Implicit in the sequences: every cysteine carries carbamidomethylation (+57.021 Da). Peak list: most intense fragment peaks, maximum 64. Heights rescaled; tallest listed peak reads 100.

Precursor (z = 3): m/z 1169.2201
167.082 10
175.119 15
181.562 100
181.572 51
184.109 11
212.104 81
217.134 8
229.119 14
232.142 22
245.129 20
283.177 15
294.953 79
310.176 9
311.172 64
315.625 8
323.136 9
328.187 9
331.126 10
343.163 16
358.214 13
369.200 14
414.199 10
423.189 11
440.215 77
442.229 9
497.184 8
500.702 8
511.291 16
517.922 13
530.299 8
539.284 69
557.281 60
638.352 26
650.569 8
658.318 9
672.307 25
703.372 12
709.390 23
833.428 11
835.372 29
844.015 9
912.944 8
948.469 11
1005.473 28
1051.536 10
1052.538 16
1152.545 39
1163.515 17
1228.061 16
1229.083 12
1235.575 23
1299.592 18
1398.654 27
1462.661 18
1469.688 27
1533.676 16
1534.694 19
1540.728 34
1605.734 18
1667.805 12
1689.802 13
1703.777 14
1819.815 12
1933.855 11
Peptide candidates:
1. PNVEVVALNDPFITNDYAAYM[+15.9949]FK[+42.0106]YDSTHGR (prob. 0.99)
PTMs: oxidation on M21 and acetylation on K23
Elemental formula: C158H229N39O50S
Monoisotopic mass: 3504.6296 Da
Mass error: +2.5 ppm
Explained intensity: 65%
Bond coverage: 17 of 29
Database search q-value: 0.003
Protein: Glyceraldehyde-3-phosphate dehydrogenase 3 (TDH3, P00359)
Position in protein: 24-53
Precursor neutral mass: 3504.638 Da
Residues the ladder does not order: P1-N2, L8-D10, P11-A18, A19-Y20, S26-T27
Ion assignments:
mz,ion
175.119,y1
184.109,a2
212.104,b2
217.134,PF-CO internal
229.119,VE internal
232.142,y2
245.129,PF internal
283.177,a3
310.176,VEV-H2O internal
311.172,b3
328.187,VEV internal
331.126,TND internal
343.163,NVE internal
358.214,PFI internal
369.200,y3
414.199,ALND internal
423.189,b4-NH3
440.215,b4
442.229,NVEV internal
511.291,a5
539.284,b5
557.281,y5
638.352,b6
672.307,y6
709.390,b7
835.372,y7
1005.473,y8
1051.536,b10
1152.545,y9
1228.061,y20++
1235.575,y10-CH4SO
1299.592,y10
1398.654,y11-CH4SO
1469.688,y12-CH4SO
1533.676,y12
1540.728,y13-CH4SO
1703.777,y14-CH4SO

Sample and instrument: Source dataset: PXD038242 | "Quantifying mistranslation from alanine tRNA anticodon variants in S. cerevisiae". The biological source of the sample is Saccharomyces cerevisiae. The sample: material: cells; medium: medium lacking leucine and uracil. Protease: trypsin. Mass spectrometer Orbitrap Eclipse, fragmentation HCD.